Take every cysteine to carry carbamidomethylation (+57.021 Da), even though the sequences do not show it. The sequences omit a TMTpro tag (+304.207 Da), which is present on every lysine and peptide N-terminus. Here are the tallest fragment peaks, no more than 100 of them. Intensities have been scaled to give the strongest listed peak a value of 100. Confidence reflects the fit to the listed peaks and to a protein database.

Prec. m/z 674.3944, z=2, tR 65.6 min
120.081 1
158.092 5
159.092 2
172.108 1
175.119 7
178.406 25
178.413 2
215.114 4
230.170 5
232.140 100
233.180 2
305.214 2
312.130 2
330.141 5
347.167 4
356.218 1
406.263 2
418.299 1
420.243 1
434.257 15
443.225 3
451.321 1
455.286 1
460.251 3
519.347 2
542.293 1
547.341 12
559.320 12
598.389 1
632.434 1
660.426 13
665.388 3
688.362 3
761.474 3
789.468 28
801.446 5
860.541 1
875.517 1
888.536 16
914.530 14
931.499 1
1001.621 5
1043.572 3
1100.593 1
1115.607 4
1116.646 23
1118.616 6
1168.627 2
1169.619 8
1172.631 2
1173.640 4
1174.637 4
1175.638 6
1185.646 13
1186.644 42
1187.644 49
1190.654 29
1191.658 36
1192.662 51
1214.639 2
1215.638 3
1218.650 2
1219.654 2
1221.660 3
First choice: EILEVLDGR
Estimated confidence: confident
Lower-ranked matches: none close
Mods: only the fixed ones; Chemical formula: C53[13C]7H103N13[15N]2O19; Explained intensity: 48%; Bonds covered: 8 of 8; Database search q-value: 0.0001; From protein: Coiled-coil and C2 domain-containing protein 1A (CC2D1A, Q6P1N0); Residues: 769-777; Order not shown by the fragments: none
Assigned peaks:
| m/z | ion |
|---|---|
| 232.14 | y2 |
| 789.47 | b4 |
| 1116.65 | b7 |
| 888.54 | b5 |
| 434.26 | b1 |
| 914.53 | y8 |
| 660.43 | b3 |
| 559.32 | y5 |
| 547.34 | b2 |
| 175.12 | y1 |
| 801.45 | y7 |
| 1001.62 | b6 |
| 158.09 | y1-NH3 |
| 330.14 | y3-NH3 |
| 215.11 | y2-NH3 |
| 347.17 | y3 |
| 665.39 | parent-H2O^2+ |
| 761.47 | a4 |
| 688.36 | y6 |
| 460.25 | y4 |
| 443.23 | y4-NH3 |
| 305.21 | cleaved tag |
| 406.26 | a1 |
| 519.35 | a2 |
| 860.54 | a5 |
| 455.29 | internal ILEV |
| 356.22 | internal ILE |
| 542.29 | y5-NH3 |
| 632.43 | a3 |

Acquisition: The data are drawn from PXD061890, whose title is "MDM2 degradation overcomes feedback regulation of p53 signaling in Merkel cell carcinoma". The sample under study is from Homo sapiens. Digestion was done with trypsin. Run on Orbitrap Fusion Lumos, fragmented with HCD.